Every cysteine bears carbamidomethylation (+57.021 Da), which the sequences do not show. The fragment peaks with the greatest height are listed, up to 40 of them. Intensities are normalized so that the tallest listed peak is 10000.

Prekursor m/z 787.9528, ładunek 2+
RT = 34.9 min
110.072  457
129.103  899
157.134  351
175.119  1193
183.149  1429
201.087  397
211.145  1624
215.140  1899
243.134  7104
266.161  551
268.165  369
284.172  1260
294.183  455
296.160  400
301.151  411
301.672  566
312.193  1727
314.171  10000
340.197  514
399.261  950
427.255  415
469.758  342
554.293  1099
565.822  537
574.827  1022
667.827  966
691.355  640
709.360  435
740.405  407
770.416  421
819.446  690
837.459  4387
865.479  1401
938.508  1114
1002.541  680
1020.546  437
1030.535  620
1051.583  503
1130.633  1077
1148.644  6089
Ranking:
#1 LEALPLTPGGKVDHK, 99%
Elemental formula: C71H119N19O21
Share of listed intensity explained: 85%
Cleavages seen: 8 of 14
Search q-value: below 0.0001
Ions assigned: 314.171 b3, 243.134 b2, 1148.644 y11, 837.459 y8, 215.140 a2, 312.193 int. PLT, 211.145 int. LP, 183.149 int. LP-CO, 284.172 y2, 938.508 y9, 554.293 int. PGGKVD, 1130.633 y11-H2O, 574.827 y11^2, 399.261 a4, 129.103 y1-H2O, 819.446 y8-H2O, 266.161 y2-H2O, 565.822 y11-H2O^2, 340.197 int. PGGK, 1051.583 y10, 110.072 immonium H, 294.183 int. PLT-H2O, 427.255 b4, 740.405 y7, 296.160 b3-H2O, 201.087 int. EA, 469.758 y9^2

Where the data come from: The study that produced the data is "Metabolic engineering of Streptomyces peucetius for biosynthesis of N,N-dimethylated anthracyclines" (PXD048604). Biological source: Streptomyces peucetius subsp. caesius. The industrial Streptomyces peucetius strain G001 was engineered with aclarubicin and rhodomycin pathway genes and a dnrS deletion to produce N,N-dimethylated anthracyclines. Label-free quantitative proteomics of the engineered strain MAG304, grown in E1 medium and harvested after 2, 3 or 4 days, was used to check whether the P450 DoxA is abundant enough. The peptides come from proteins digested with trypsin. Fragmentation: HCD; instrument: Q Exactive HF.